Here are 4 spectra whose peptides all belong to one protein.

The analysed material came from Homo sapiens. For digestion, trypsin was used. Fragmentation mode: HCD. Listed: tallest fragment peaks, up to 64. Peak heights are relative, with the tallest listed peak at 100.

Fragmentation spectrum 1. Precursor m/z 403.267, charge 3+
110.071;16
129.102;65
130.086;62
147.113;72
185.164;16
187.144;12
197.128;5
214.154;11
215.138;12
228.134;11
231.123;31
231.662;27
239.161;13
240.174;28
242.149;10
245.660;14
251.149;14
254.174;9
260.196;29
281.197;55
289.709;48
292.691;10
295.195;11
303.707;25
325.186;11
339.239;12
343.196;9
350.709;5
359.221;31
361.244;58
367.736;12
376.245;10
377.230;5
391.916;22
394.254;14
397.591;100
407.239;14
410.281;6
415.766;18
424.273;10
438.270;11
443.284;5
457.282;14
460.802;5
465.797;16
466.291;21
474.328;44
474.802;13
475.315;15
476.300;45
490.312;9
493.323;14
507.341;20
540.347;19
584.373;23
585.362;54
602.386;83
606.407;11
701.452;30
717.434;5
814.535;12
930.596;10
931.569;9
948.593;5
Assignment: KKHLVQITIK
Match probability: 99%
Next best: none
Peak identities: [(110.071, "imm. H"), (129.102, "b2^2"), (130.086, "y1-NH3"), (147.113, "y1"), (187.144, "internal IT-CO"), (197.128, "internal IT-H2O"), (214.154, "internal QI-CO"), (215.138, "internal IT"), (228.134, "internal VQ"), (242.149, "internal QI"), (245.660, "b4-NH3^2"), (251.149, "internal HL"), (254.174, "b4^2"), (260.196, "y2"), (292.691, "y5-H2O^2"), (295.195, "b5-NH3^2"), (303.707, "b5^2"), (325.186, "internal QIT-H2O"), (343.196, "internal QIT"), (359.221, "b6-NH3^2"), (361.244, "y3"), (367.736, "b6^2"), (376.245, "b3-H2O"), (377.230, "b3-NH3"), (394.254, "b3"), (397.591, "precursor-NH3^3"), (415.766, "b7-NH3^2"), (424.273, "b7^2"), (465.797, "b8-H2O^2"), (466.291, "b8-NH3^2"), (474.328, "y4"), (474.802, "b8^2"), (476.300, "y8^2"), (490.312, "b4-NH3"), (507.341, "b4"), (540.347, "y9^2"), (584.373, "y5-H2O"), (585.362, "y5-NH3"), (602.386, "y5"), (606.407, "b5"), (701.452, "y6"), (717.434, "b6-NH3"), (814.535, "y7"), (931.569, "b8-NH3"), (948.593, "b8")]

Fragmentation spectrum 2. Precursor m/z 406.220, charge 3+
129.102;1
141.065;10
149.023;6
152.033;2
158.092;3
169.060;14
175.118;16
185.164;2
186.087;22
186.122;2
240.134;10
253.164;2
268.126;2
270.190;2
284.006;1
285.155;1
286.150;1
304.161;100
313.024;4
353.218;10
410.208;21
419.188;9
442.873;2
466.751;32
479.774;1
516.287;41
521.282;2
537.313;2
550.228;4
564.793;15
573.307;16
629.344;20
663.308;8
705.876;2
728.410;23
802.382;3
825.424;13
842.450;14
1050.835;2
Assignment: ANVIRLMDER
Match probability: 99%
Next best: none
Peak identities: [(158.092, "a2"), (169.060, "b2-NH3"), (175.118, "y1"), (186.087, "b2"), (268.126, "b3-NH3"), (270.190, "internal IR"), (285.155, "b3"), (286.150, "y2-H2O"), (304.161, "y2"), (410.208, "y6^2"), (419.188, "y3"), (466.751, "y7^2"), (516.287, "y8^2"), (537.313, "b5-NH3"), (550.228, "y4"), (564.793, "y9-NH3^2"), (573.307, "y9^2"), (663.308, "y5"), (802.382, "y6-NH3")]

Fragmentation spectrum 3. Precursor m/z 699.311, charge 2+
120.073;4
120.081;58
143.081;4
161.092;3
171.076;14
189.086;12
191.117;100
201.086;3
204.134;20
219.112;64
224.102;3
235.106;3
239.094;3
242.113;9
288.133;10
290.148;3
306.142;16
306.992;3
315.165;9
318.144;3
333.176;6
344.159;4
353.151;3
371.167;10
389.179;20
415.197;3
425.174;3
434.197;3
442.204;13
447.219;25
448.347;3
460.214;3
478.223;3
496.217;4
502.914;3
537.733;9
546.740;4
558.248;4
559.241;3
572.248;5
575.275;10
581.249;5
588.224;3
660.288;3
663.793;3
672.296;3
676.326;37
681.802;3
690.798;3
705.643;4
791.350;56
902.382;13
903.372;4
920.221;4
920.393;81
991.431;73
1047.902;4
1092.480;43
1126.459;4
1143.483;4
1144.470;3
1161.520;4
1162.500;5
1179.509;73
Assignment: AFSTAEDTQNEGK
Match probability: 99%
Next best: none
Peak identities: [(120.081, "imm. F"), (161.092, "internal ST-CO"), (171.076, "internal ST-H2O"), (189.086, "internal ST"), (191.117, "a2"), (201.086, "internal AE"), (204.134, "y2"), (219.112, "b2"), (235.106, "internal FS"), (288.133, "b3-H2O"), (306.142, "b3"), (315.165, "y3-H2O"), (333.176, "y3"), (389.179, "b4-H2O"), (447.219, "y4"), (460.214, "b5-H2O"), (496.217, "y9^2"), (537.733, "y10-H2O^2"), (546.740, "y10^2"), (558.248, "y5-NH3"), (575.275, "y5"), (581.249, "y11-H2O^2"), (663.793, "y12^2"), (676.326, "y6"), (690.798, "precursor-NH3^2"), (791.350, "y7"), (902.382, "y8-H2O"), (903.372, "y8-NH3"), (920.393, "y8"), (991.431, "y9"), (1092.480, "y10"), (1179.509, "y11")]

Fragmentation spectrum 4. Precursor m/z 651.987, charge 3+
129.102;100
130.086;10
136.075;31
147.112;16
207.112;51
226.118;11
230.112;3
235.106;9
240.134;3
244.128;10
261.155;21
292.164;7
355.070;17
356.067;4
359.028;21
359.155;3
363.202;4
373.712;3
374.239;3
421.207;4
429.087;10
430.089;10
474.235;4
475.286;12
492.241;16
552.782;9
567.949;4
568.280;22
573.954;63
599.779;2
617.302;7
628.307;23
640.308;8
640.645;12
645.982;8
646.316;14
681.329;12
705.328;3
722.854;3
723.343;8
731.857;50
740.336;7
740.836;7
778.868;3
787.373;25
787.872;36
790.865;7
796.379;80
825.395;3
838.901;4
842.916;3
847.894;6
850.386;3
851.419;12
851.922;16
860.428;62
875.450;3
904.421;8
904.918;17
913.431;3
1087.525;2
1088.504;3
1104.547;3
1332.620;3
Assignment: AYKETQETQERDTLNK
Match probability: 99%
Next best: none
Peak identities: [(129.102, "y1-H2O"), (130.086, "y1-NH3"), (136.075, "imm. Y"), (147.112, "y1"), (207.112, "a2"), (230.112, "internal TQ"), (235.106, "b2"), (244.128, "y2-NH3"), (261.155, "y2"), (292.164, "internal YK"), (359.155, "internal ETQ"), (363.202, "b3"), (373.712, "y6^2"), (374.239, "y3"), (421.207, "internal YKE"), (474.235, "b4-H2O"), (475.286, "y4"), (492.241, "b4"), (552.782, "y9^2"), (573.954, "y14^3"), (617.302, "y10^2"), (628.307, "y15^3"), (645.982, "precursor-H2O^3"), (646.316, "precursor-NH3^3"), (681.329, "y11^2"), (722.854, "y12-H2O^2"), (723.343, "y12-NH3^2"), (731.857, "y12^2"), (740.336, "b12^2"), (740.836, "b12^2 M+1"), (787.373, "y13-H2O^2"), (787.872, "y13-NH3^2"), (790.865, "b13^2"), (796.379, "y13^2"), (838.901, "b14-NH3^2"), (850.386, "b7"), (851.419, "y14-H2O^2"), (851.922, "y14-NH3^2"), (860.428, "y14^2"), (875.450, "y7"), (904.421, "b15^2"), (904.918, "b15^2 M+1"), (1087.525, "y9-NH3"), (1104.547, "y9")]

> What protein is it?
Translation initiation factor IF-3, mitochondrial (MTIF3, Q9H2K0).

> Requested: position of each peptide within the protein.
AFSTAEDTQNEGK (54-66), ANVIRLMDER (103-112), KKHLVQITIK (185-194), AYKETQETQERDTLNK (250-265).

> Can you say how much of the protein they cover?
Residues covered: 49; residues in the protein: 278; coverage: 18%.